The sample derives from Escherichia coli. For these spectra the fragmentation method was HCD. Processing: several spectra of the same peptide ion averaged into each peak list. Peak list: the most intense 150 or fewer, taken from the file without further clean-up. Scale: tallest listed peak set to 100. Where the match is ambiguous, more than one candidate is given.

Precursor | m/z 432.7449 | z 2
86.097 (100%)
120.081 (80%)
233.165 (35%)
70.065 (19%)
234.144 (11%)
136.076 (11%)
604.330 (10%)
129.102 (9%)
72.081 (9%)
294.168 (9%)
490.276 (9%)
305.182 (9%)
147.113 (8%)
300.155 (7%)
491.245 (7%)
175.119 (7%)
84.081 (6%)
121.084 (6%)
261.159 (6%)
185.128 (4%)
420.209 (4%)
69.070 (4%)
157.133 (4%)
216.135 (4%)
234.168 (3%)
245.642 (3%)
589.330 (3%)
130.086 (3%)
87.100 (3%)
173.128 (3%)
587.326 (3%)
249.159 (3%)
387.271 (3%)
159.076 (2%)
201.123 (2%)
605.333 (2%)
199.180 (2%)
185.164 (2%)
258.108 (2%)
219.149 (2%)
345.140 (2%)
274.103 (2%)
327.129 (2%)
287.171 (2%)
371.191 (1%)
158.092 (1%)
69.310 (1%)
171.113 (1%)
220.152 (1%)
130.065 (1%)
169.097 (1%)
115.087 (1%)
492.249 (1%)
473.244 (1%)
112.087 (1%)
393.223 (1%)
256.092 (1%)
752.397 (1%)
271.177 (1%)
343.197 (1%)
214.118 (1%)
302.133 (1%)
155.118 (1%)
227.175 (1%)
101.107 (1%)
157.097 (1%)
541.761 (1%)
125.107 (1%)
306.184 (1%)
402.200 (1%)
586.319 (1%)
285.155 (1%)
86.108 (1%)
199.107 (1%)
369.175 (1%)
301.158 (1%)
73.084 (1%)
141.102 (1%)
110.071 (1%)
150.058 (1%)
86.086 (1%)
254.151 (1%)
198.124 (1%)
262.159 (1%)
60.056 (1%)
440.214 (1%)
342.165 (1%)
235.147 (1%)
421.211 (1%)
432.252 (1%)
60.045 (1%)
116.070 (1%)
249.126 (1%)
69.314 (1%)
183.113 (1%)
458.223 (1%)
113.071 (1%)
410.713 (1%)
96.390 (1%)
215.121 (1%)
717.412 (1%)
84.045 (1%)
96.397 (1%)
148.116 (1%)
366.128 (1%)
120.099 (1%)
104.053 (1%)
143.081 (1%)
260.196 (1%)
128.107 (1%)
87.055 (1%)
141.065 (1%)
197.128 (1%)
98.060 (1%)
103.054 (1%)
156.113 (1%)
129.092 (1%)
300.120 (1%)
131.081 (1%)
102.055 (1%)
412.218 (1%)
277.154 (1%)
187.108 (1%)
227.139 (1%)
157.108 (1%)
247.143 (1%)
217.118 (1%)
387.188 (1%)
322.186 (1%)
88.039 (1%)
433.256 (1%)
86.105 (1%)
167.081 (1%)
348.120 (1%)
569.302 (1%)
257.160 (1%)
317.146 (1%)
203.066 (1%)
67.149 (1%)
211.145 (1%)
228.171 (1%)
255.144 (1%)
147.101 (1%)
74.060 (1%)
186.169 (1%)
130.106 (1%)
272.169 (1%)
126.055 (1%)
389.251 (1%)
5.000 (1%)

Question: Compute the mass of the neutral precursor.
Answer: Using (m/z − 1.00728) × 2, the mass is 863.475 Da.

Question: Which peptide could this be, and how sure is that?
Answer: FIIADASK
Reliability: 0.99

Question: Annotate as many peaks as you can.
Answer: imm S at 60.045, imm K-NH3 at 84.081, imm L/I at 86.097, imm D at 88.039, imm K at 101.107, imm F at 120.081, imm F iso1 at 121.084, y1-H2O at 129.102, y1-NH3 at 130.086, y1-H2O iso1 at 130.106, int(AS-CO) at 131.081, int(AS-H2O) at 141.065, y1 at 147.113, y1 iso1 at 148.116, int(IA-CO) at 157.133, int(AS) at 159.076, int(IA) at 185.128, int(II-CO) at 199.180, y2-H2O at 216.135, y2-NH3 at 217.118, int(II) at 227.175, a2 at 233.165, y2 at 234.144, a2 iso1 at 234.168, y2 iso1 at 235.147, int(DAS-H2O) at 256.092, int(ADA) at 258.108, b2 at 261.159, b2 iso1 at 262.159, int(DAS) at 274.103, y3-H2O at 287.171, int(IAD) at 300.155, int(IAD) iso1 at 301.158, y3 at 305.182, y3 iso1 at 306.184, int(ADAS) at 345.140, int(IADA) at 371.191, y4-H2O at 402.200, y4 at 420.209, y4 iso1 at 421.211, y5 at 491.245, y5 iso1 at 492.249, y6-H2O at 586.319, y6 at 604.330, y6 iso1 at 605.333, y7 at 717.412